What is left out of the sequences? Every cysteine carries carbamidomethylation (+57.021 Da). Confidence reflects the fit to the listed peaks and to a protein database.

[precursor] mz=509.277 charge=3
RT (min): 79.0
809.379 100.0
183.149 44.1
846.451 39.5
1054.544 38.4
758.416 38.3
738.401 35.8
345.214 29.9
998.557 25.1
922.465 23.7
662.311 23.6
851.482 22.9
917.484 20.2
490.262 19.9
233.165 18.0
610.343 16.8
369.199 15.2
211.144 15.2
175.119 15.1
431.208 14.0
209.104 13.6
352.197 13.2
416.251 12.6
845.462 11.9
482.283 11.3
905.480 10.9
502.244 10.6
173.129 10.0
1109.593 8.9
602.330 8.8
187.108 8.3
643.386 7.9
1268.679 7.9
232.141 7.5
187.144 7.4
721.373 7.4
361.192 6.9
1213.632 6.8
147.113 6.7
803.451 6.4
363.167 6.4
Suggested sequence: GSITIHAPFWAPTK
ID confidence: 0.99
Monoisotopic mass: 1524.8089 Da; Cleavages seen: 8 of 13; Precursor neutral mass: 1524.809 Da; Residues the ladder does not order: G1-I3, T4-I5, P8-F9, P12-T13
Fragment ions: 147.113 [y1]; 345.214 [y3]; 352.197 [TIH internal]; 416.251 [y4]; 431.208 [PFW internal]; 502.244 [APFW internal]; 602.330 [y5]; 846.451 [y7]; 917.484 [y8]; 1054.544 [y9]; 1268.679 [y11]

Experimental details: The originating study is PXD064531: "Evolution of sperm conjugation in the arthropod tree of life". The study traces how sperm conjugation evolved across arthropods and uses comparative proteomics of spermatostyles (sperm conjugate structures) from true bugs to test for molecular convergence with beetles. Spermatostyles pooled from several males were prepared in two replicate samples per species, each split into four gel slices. The digesting enzyme was trypsin. Instrument: Orbitrap Fusion Lumos.